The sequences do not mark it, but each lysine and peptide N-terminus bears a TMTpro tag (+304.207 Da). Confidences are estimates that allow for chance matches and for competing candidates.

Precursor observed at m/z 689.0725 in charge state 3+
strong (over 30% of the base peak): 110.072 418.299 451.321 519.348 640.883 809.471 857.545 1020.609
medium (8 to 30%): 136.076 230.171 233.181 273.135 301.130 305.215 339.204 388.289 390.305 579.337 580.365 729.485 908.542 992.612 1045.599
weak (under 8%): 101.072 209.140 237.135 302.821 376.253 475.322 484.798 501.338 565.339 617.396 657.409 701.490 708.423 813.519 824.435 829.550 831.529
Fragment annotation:
- y1, 451.32
- y2, 580.37
- y3, 708.42
- y4, 809.47
- y5, 908.54
- y6, 1045.60
- b1, 418.30
- b2, 519.35
- b4, 729.49
- b5, 857.55
- b6, 1020.61
- b7++, 579.34
- b2-H2O, 501.34
- a1, 390.31
- a4, 701.49
- a5, 829.55
- a6, 992.61
- int(HV-CO), 209.14
- int(HV), 237.14
- int(YH-CO), 273.14
- int(YH), 301.13
- int(PLQ), 339.20
- imm(Q), 101.07
- imm(H), 110.07
- imm(Y), 136.08
- whole tag, 305.22
Match: LTPLQYHVTQEK
Conf.: 0.99
Runners-up: none in contention
Mods: only the fixed ones
Precursor error: +4.5 ppm
Backbone bonds with an ion: 10 of 11
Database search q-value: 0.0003
Protein match: Methionine-R-sulfoxide reductase B3, mitochondrial (Msrb3, Q8BU85)
Position in protein: 114-125
Precursor neutral mass: 2064.196 Da

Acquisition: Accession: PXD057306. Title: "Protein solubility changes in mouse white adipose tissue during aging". This sample is of Mus musculus origin. Conditions of this sample: run type: fraction series; material: white adipose tissue; fraction: basic pH reverse phase fraction 40. Digest: trypsin. The mass spectrometer used was Q Exactive HF, with HCD as the fragmentation method.